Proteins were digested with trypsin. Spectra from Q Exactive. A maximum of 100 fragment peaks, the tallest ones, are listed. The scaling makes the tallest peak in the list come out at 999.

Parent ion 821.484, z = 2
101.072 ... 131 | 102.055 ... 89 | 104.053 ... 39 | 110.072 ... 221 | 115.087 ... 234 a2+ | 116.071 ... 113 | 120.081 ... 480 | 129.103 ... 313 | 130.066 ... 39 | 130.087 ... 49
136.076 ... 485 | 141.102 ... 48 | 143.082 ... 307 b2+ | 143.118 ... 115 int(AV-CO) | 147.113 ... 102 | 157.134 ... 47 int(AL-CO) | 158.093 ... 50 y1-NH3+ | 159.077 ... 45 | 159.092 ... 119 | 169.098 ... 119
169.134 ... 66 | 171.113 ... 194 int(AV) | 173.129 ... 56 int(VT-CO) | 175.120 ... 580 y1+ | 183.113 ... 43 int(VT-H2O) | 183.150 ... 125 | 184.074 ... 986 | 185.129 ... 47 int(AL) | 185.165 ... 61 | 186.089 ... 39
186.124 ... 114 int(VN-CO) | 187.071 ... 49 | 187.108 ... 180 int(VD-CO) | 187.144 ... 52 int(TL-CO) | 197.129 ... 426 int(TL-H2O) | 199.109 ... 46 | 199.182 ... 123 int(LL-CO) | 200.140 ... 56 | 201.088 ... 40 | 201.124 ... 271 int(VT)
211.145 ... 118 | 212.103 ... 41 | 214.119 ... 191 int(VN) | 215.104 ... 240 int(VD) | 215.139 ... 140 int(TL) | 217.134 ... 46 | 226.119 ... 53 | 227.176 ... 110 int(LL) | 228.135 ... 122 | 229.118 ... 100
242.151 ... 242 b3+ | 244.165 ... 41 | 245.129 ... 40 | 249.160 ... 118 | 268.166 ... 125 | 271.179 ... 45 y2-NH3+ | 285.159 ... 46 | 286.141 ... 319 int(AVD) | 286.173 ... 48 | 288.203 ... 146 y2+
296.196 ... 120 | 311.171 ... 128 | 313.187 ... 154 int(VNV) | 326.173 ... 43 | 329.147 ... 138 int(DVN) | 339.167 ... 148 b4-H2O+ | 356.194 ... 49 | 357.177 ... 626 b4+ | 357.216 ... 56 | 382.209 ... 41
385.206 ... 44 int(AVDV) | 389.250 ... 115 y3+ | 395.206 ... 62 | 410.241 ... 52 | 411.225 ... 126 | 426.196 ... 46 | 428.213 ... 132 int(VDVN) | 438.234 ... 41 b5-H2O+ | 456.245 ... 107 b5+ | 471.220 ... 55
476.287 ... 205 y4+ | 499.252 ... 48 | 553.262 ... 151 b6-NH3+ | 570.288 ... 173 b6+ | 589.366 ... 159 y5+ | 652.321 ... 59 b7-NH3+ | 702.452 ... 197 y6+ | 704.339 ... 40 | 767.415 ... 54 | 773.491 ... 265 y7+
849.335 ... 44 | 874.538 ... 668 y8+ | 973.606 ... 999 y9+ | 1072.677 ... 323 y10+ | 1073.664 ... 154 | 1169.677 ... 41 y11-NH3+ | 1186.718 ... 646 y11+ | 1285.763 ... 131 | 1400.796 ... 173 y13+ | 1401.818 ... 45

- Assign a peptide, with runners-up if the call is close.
  AAVDVNVVTALLSTLR [almost certain]

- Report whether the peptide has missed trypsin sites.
  The peptide contains none.